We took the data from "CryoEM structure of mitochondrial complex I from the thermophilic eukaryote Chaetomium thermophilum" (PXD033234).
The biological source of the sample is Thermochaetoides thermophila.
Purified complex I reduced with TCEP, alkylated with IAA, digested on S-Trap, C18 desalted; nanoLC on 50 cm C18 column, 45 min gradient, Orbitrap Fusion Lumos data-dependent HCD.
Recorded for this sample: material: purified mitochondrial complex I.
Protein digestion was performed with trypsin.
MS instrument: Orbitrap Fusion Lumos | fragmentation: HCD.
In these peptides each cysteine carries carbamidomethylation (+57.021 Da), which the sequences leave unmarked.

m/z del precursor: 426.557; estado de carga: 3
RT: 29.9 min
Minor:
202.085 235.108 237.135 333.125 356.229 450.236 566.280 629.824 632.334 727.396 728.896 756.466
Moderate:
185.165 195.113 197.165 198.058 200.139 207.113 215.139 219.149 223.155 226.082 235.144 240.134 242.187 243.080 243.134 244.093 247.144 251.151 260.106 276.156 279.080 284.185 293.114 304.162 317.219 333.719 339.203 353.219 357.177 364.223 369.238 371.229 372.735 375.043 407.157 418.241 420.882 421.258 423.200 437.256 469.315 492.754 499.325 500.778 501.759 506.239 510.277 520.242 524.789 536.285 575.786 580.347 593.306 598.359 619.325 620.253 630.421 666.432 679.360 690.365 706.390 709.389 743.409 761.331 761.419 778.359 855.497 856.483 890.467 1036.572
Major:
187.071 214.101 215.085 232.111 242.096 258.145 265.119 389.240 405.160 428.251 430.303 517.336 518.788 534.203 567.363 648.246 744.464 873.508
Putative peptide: not identified